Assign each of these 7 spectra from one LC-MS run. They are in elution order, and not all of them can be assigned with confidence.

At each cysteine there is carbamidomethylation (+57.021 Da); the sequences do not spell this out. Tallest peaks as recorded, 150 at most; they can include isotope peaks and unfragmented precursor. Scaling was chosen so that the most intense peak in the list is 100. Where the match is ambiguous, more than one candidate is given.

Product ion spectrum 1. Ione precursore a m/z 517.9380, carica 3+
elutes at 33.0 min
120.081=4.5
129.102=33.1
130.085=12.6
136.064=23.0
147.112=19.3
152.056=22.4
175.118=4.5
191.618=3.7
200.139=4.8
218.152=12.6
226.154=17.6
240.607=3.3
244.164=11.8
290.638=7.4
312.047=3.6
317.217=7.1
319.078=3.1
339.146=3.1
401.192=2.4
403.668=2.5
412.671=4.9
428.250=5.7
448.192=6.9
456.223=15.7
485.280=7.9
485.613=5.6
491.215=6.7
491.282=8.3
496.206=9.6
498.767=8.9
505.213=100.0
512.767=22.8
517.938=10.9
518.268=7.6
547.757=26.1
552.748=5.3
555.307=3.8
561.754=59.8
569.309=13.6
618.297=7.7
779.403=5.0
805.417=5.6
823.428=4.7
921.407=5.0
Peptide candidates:
* RRS(+79.97)GASEANLIVAK - 80%
* RRSGAS(+79.97)EANLIVAK - 20%
The peaks do not settle the modification site.
Fragment annotation (first sequence): 505.213 (b9^2); 561.754 (b10^2); 129.102 (y1-H2O); 512.767 (b10-H3PO4^2); 147.112 (y1); 456.223 (b9-H3PO4^2); 569.309 (b11-H3PO4^2); 130.085 (y1-NH3); 218.152 (y2); 517.938 (prec^3); 496.206 (b9-H2O^2); 485.280 (prec-H3PO4^3); 618.297 (b11^2); 518.268 (prec^3 13C); 317.217 (y3); 448.192 (b8^2); 485.613 (prec-H3PO4^3 13C); 552.748 (b10-H2O^2); 412.671 (b7^2); 200.139 (y2-H2O); 191.618 (b3-H3PO4^2); 240.607 (b3^2); 339.146 (b6-H2O^2); 403.668 (b7-H2O^2)

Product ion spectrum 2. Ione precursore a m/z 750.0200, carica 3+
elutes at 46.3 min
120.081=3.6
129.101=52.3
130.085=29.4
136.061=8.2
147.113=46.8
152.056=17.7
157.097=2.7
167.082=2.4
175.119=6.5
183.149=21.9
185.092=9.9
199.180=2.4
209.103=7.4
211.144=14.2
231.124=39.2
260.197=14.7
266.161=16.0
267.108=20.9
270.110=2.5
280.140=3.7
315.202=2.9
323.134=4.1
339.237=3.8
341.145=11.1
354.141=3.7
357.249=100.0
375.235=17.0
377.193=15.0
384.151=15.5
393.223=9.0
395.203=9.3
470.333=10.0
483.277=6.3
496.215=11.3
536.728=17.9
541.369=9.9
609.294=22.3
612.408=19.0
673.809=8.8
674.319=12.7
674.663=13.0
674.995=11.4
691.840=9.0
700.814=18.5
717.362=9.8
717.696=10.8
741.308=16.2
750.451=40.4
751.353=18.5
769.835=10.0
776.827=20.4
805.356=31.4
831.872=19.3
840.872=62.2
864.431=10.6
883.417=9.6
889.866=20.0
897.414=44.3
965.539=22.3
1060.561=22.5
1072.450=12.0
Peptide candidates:
* KHEFMS(+79.97)DTNLSEHAAIPLK - 75%
* KHEFMSDT(+79.97)NLSEHAAIPLK - 25%
The peaks do not settle the modification site.
Fragment annotation (first sequence): 357.249 (y3); 840.872 (b15-H3PO4^2); 129.101 (y1-H2O); 147.113 (y1); 897.414 (b16-H3PO4^2); 805.356 (b14-H3PO4^2); 130.085 (y1-NH3); 965.539 (y9); 183.149 (int(IP-CO)); 267.108 (int(HE)); 889.866 (b15^2); 612.408 (y6); 536.728 (b9-H3PO4^2); 375.235 (y7^2); 266.161 (b2); 377.193 (b3-H2O); 260.197 (y2); 211.144 (int(IP)); 1072.450 (b9-H3PO4); 717.696 (prec-H3PO4^3 13C); 769.835 (b13-H3PO4^2); 470.333 (y4); 541.369 (y5); 717.362 (prec-H3PO4^3); 395.203 (b3); 393.223 (int(HAAI)); 209.103 (int(HA)); 483.277 (y9^2); 339.237 (y3-H2O); 354.141 (int(SEH)); 280.140 (int(HAA)); 120.081 (F immonium)

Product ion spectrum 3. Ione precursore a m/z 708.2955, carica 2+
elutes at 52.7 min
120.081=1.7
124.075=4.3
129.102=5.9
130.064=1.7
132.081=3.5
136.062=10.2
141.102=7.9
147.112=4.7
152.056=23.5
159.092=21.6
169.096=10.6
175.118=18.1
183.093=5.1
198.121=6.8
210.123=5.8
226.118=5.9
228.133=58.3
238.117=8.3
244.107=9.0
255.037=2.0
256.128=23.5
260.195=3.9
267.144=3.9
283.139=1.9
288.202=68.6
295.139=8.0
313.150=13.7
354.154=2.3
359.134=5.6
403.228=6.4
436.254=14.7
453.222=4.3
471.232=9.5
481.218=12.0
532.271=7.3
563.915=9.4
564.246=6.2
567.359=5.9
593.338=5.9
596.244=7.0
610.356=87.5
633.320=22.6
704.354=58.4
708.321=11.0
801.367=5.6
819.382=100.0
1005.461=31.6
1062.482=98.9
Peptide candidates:
* SS(+79.97)VGWDATEDLR - 65%
* S(+79.97)SVGWDATEDLR - 30%
The peaks do not settle the modification site.
Fragment annotation (first sequence): 819.382 (y7); 1062.482 (y9); 288.202 (y2); 704.354 (y6); 1005.461 (y8); 256.128 (b3-H3PO4); 633.320 (y5); 159.092 (W immonium); 175.118 (y1); 313.150 (b4-H3PO4); 244.107 (int(GW)); 532.271 (y4); 403.228 (y3); 359.134 (int(GWD)); 801.367 (y7-H2O); 255.037 (b2)

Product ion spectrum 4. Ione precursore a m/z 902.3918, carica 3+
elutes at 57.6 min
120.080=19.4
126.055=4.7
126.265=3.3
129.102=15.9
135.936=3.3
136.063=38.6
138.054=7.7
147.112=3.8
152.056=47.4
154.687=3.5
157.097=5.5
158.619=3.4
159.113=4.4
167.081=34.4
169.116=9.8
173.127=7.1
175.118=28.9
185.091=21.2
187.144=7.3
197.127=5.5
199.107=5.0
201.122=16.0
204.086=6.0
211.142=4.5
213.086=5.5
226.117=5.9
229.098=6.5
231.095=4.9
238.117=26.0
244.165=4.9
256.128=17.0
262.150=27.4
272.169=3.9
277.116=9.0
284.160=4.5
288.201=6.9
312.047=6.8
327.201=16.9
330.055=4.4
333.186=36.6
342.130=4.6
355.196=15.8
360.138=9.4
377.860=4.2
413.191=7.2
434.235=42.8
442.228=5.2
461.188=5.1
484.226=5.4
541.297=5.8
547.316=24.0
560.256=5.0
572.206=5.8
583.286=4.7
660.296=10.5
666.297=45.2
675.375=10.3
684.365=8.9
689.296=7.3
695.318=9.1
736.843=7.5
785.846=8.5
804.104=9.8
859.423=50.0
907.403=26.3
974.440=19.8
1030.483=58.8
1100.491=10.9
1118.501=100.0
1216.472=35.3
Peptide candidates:
* VTTEEFEAPMPSAVSGDDS(+79.97)QLTASR - 99%
Precursor mass error: -1.5 ppm; Order not fixed by the main ion series: V1-T2, T3-E5, F6-A8, P9-M10, P11-V14, S15-S19
Fragment annotation: 1118.501 (y11-H3PO4); 859.423 (y8-H3PO4); 434.235 (y4); 333.186 (y3); 1216.472 (y11); 167.081 (int(PS-H2O)); 175.118 (y1); 262.150 (y2); 907.403 (b8); 238.117 (int(PSA-H2O)); 547.316 (y5); 185.091 (int(PS)); 974.440 (y9-H3PO4); 120.080 (F immonium); 256.128 (int(PSA)); 201.122 (b2); 355.196 (int(PSAV)); 675.375 (y6); 360.138 (int(TEE)); 277.116 (int(EF)); 785.846 (y15^2); 736.843 (y15-H3PO4^2); 173.127 (a2); 229.098 (int(PM)); 157.097 (int(PS-CO)); 213.086 (int(TE-H2O)); 442.228 (int(PSAVS)); 461.188 (int(TTEE)); 560.256 (b5); 231.095 (int(TE)); 583.286 (int(PMPSAV)); 342.130 (int(TEE-H2O)); 284.160 (b3-H2O)

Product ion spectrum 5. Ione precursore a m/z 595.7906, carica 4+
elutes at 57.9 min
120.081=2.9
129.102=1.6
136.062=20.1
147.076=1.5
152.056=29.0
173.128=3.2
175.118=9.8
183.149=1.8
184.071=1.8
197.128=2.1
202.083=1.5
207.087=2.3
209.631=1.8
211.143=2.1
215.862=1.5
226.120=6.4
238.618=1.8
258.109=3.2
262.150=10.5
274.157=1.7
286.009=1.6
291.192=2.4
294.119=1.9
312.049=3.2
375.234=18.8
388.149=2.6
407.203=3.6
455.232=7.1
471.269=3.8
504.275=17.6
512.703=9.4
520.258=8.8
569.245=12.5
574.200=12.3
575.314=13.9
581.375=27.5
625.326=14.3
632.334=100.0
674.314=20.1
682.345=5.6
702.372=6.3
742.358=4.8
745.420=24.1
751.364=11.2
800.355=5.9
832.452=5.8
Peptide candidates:
* HS(+79.97)SIS(+79.97)PVRLPLNSSLGAELSR - 75%
* HSS(+79.97)IS(+79.97)PVRLPLNSSLGAELSR - 20%
The peaks do not settle the modification site.
Fragment annotation (first sequence): 632.334 (y6); 745.420 (y7); 674.314 (b11^2); 375.234 (y3); 504.275 (y4); 625.326 (b11-H3PO4^2); 575.314 (y5); 569.245 (b9^2); 574.200 (b5-H3PO4); 262.150 (y2); 175.118 (y1); 512.703 (b8^2); 520.258 (b9-H3PO4^2); 832.452 (y8); 682.345 (b12-H3PO4^2); 407.203 (b4-H3PO4); 258.109 (int(GAE)); 207.087 (b2-H3PO4); 197.128 (int(PV)); 211.143 (int(LP)); 294.119 (b3-H3PO4); 184.071 (int(NS-H2O)); 183.149 (int(LP-CO)); 202.083 (int(NS))

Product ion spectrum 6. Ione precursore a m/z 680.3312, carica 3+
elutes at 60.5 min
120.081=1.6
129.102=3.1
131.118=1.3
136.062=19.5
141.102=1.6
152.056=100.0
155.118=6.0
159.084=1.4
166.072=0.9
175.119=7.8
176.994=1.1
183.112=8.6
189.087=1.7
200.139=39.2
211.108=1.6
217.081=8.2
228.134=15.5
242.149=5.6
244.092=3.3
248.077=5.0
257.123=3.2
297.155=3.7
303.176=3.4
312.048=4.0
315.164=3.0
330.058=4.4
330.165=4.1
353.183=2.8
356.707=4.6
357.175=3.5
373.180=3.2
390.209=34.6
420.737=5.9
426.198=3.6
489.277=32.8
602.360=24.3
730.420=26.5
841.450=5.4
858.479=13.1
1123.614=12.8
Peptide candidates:
* NLSELQDTS(+79.97)LQQLVSQR - 45%
* NLSELQDT(+79.97)SLQQLVSQR - 45%
* NLS(+79.97)ELQDTSLQQLVSQR - 10%
The peaks do not settle the modification site.
Fragment annotation (first sequence): 200.139 (a2); 390.209 (y3); 489.277 (y4); 730.420 (y6); 602.360 (y5); 228.134 (b2); 858.479 (y7); 217.081 (int(SE)); 175.119 (y1); 420.737 (y7-H2O^2); 242.149 (int(LQ)); 841.450 (y7-NH3); 356.707 (y6-H2O^2); 330.165 (int(LSE)); 297.155 (b3-H2O); 426.198 (b4-H2O); 357.175 (int(LQD)); 303.176 (y2); 244.092 (int(QD)); 373.180 (y3-NH3); 257.123 (int(QQ)); 315.164 (b3); 189.087 (int(SE-CO)); 211.108 (b2-NH3)

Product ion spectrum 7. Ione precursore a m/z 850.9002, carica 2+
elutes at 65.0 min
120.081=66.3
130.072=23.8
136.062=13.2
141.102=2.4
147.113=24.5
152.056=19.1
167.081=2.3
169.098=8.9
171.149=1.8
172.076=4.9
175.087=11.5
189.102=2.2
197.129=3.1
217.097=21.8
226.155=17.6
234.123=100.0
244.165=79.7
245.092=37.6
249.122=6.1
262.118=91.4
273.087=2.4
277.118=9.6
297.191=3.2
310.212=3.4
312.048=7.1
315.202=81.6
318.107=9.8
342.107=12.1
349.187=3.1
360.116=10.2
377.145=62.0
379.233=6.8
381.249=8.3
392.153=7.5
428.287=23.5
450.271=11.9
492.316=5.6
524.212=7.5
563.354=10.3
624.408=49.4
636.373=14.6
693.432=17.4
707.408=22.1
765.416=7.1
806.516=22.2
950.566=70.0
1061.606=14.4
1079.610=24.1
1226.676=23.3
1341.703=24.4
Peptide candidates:
* NFDFEGSLS(+79.97)PVIAPK - 98%
Precursor mass error: -0.0 ppm; Order not fixed by the main ion series: N1-F2, E5-S9, P10-V11
Fragment annotation: 234.123 (a2); 262.118 (b2); 315.202 (y3); 244.165 (y2); 950.566 (y10-H3PO4); 120.081 (F immonium); 377.145 (b3); 624.408 (y6); 245.092 (b2-NH3); 147.113 (y1); 1341.703 (y13-H3PO4); 1079.610 (y11-H3PO4); 428.287 (y4); 1226.676 (y12-H3PO4); 806.516 (y8-H3PO4); 226.155 (y2-H2O); 693.432 (y7-H3PO4); 360.116 (b3-NH3); 277.118 (int(FE)); 169.098 (int(AP)); 381.249 (int(PVIA)); 524.212 (b4); 249.122 (int(FE-CO)); 310.212 (int(PVI)); 297.191 (y3-H2O); 197.129 (int(PV)); 141.102 (int(AP-CO))

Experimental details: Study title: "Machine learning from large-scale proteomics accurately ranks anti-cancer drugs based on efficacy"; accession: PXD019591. Derived from Homo sapiens. The sample: material: cancer cell line. The protein sample was treated with trypsin for digestion. Spectra from Q Exactive Plus.